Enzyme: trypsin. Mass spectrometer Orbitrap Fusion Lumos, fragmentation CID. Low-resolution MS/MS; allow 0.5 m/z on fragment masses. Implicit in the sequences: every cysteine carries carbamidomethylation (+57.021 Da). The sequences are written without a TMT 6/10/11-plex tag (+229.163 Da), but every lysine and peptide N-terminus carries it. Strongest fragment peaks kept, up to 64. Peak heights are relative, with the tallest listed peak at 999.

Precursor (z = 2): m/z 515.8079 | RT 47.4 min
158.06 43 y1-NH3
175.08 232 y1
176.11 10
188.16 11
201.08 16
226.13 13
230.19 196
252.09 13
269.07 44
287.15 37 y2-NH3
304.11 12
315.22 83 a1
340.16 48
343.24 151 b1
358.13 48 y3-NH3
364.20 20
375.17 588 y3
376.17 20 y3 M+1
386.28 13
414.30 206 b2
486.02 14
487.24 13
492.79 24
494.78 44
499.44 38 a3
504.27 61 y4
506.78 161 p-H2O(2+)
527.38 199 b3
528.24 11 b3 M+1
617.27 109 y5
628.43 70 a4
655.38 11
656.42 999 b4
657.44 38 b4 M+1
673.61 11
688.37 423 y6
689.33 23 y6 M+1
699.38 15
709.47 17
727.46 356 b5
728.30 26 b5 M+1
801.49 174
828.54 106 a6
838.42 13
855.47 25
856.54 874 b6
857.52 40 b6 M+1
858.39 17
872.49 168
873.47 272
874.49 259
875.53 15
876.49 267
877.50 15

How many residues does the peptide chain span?
It contains 7 residues.

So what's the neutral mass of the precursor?
The expression (m/z − 1.00728) × 2 evaluates to 1029.601 Da.

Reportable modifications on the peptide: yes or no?
None.

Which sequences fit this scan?
LAIEAER
Confidence: 99%

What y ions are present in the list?
y1, y3, y4, y5 and y6.

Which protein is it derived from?
Coiled-coil domain-containing protein 50 (CCDC50, Q8IVM0), residues 95 to 101.